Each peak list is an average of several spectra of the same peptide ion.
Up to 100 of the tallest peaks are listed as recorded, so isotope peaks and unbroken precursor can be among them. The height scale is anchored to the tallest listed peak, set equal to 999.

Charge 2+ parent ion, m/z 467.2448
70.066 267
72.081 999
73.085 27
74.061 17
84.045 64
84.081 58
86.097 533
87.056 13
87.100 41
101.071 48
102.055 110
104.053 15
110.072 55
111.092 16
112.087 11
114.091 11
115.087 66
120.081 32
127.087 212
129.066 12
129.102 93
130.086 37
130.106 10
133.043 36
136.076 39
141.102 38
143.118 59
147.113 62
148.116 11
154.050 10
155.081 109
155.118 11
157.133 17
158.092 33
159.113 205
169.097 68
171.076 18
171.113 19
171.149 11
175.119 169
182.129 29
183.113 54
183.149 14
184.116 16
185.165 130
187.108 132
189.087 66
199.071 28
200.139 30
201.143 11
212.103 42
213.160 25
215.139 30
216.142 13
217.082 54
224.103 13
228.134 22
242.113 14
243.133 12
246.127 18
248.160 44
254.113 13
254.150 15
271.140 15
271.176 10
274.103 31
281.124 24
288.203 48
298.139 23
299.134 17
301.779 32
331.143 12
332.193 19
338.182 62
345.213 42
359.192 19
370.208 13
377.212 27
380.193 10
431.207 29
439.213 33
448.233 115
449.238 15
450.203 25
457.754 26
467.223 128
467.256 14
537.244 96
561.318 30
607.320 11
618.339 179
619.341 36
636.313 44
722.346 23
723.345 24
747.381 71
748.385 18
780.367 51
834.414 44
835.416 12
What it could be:
1. VSEGIC(cam)IR, probability 0.99
Molecular formula: C38H68N12O13S | Cleavages seen: 7 of 7 | Source protein: ATP-dependent RNA helicase HrpA (hrpA, P43329) | Species: Escherichia coli
Fragment assignments:
y1: 175.119
y2: 288.203
y3: 448.233
y4: 561.318
y5: 618.339
y6: 747.381
y7: 834.414
b2: 187.108
y1-17: 158.092
y2-17: 271.176
y3-17: 431.207
b2-18: 169.097
b3-18: 298.139
a2: 159.113
internal GI-28: 143.118
internal GI: 171.113
internal SE-28: 189.087
internal SE-18: 199.071
internal SE: 217.082
internal SEG: 274.103
internal GIC(cam): 331.143
imm V: 72.081
imm E-18: 84.045
imm L/I: 86.097
imm E: 102.055
imm R-17: 112.087
imm C(cam): 133.043
imm V 13C: 73.085
imm L/I 13C: 87.100
y3 13C: 449.238
y5 13C: 619.341
y6 13C: 748.385
y7 13C: 835.416

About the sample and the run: Sample organism: Escherichia coli. The spectra were recorded with HCD fragmentation.